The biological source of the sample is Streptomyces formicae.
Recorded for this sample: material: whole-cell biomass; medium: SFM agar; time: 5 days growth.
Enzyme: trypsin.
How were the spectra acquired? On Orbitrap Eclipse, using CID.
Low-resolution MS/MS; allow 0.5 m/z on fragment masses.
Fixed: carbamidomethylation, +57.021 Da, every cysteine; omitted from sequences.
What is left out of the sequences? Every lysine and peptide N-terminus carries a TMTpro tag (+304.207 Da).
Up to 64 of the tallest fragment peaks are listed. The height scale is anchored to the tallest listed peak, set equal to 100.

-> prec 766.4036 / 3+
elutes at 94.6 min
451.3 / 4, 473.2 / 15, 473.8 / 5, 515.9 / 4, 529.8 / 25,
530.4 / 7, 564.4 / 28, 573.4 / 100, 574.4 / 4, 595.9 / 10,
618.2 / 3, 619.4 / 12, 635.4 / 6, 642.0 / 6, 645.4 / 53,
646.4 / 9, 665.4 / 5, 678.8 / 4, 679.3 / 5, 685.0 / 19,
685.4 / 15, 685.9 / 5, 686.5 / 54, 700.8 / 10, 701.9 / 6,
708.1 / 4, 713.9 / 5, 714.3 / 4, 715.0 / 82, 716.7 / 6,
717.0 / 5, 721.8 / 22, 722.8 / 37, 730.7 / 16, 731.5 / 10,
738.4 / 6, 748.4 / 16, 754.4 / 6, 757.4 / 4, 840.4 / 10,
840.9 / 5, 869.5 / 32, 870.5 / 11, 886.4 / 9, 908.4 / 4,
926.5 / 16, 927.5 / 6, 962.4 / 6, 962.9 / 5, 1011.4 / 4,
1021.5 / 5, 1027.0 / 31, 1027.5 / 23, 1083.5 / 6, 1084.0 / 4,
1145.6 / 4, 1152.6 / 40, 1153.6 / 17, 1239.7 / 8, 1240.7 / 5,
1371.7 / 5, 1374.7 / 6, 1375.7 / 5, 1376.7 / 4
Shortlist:
- HVTSTDLSPEGPPGPFELL: 99%
PTMs: only the fixed ones
Theoretical neutral mass: 2296.1912 Da
Precursor mass error: -1.0 ppm
Bonds covered: 9 of 18
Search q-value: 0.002
From protein: Alpha-glucosidase/glycosyl hydrolase (KY5_0699, A0A291Q2K4)
Protein's organism: Streptomyces formicae
Cleavage: one end was not made by the enzyme
Labelled peaks: 473.2 = b6 2+, 529.8 = b7 2+, 573.4 = b8 2+, 686.5 = b10 2+, 715.0 = b11 2+, 840.4 = b14 2+, 869.5 = y8, 870.5 = y8 isotope, 926.5 = y9, 962.4 = b16 2+, 1027.0 = b17 2+, 1083.5 = b18 2+, 1145.6 = b8, 1152.6 = y11, 1153.6 = y11 isotope, 1239.7 = y12, 1240.7 = y12 isotope, 1371.7 = b10